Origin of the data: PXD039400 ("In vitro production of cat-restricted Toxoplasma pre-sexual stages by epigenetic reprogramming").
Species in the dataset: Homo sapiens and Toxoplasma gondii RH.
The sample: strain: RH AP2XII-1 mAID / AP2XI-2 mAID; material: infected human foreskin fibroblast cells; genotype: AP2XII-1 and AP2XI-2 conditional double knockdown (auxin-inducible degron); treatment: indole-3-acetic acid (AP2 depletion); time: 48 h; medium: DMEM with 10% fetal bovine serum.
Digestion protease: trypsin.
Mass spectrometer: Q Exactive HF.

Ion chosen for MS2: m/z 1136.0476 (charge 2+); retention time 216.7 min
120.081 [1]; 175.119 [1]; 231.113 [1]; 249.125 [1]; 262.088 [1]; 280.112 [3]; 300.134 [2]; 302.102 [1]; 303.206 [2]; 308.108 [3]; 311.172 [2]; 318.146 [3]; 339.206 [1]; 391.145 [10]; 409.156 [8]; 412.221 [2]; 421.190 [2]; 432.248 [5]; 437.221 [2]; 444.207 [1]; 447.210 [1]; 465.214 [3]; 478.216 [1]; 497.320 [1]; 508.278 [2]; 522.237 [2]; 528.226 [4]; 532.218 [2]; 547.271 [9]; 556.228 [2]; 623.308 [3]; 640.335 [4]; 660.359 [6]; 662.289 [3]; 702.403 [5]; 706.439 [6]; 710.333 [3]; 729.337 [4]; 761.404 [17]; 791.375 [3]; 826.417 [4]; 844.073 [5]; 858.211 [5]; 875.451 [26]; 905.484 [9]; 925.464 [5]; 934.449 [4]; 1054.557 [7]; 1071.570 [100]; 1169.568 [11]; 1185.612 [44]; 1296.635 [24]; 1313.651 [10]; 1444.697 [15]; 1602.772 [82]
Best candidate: FTC(cam)FLGTMQNPVNTLDEGVK
ID confidence: 0.99
PTMs: carbamidomethylation on C3
Formula: C99H155N25O32S2
Calculated monoisotopic mass: 2270.0711 Da
Matched intensity: 81%
Cleavages seen: 14 of 19
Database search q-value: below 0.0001
Protein: Ubiquitin carboxyl-terminal hydrolase (BN1205_095190, B9PJX3)
Neutral mass: 2270.081 Da
Order not fixed by the main ion series: F1-T2, G6-T7, P11-V12, G18-K20
Peak assignments: y10 at 1071.57, y15 at 1602.77, y11 at 1185.61, y8 at 875.45, y12-NH3 at 1296.64, y7 at 761.40, y13 at 1444.70, y12 at 1313.65, b3-H2O at 391.15, y5 at 547.27, b3 at 409.16, y10-NH3 at 1054.56, y6 at 660.36, y4 at 432.25, internal-PVNTLD at 640.34, a4 at 528.23, internal-C(cam)F-CO at 280.11, internal-C(cam)F at 308.11, b4 at 556.23, internal-C(cam)FL at 421.19, internal-TC(cam)FL at 522.24, y3 at 303.21, internal-PVNT at 412.22, internal-NPV at 311.17, internal-C(cam)FLG at 478.22, Imm-F at 120.08, internal-NTLD at 444.21, internal-TC(cam) at 262.09, b2 at 249.13, b2-H2O at 231.11